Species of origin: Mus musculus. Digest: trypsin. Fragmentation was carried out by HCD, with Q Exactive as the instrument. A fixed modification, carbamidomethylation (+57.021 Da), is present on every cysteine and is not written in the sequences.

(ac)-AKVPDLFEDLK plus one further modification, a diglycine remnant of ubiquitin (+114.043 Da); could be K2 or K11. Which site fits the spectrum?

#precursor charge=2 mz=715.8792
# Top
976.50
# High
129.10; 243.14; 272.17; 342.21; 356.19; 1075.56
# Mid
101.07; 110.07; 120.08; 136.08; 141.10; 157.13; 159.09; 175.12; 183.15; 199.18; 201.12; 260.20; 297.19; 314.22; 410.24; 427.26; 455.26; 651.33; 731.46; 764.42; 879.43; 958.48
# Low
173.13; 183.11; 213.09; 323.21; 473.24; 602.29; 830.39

Checked against b2 at 356.19, y8 at 976.50 and y9 at 1075.56: K2 fits, no fit for K11. The residue carrying it is K2: (ac)-AK(gg)VPDLFEDLK.

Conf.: 99%
Explained peaks:
120.08,immonium F
129.10,y1-H2O
213.09,int(PD)
260.20,y2
314.22,int(K(gg)V-CO)
342.21,int(K(gg)V)
356.19,b2
427.26,a3
455.26,b3
473.24,int(PDLF)
651.33,y5
764.42,y6
879.43,y7
958.48,y8-H2O
976.50,y8
1075.56,y9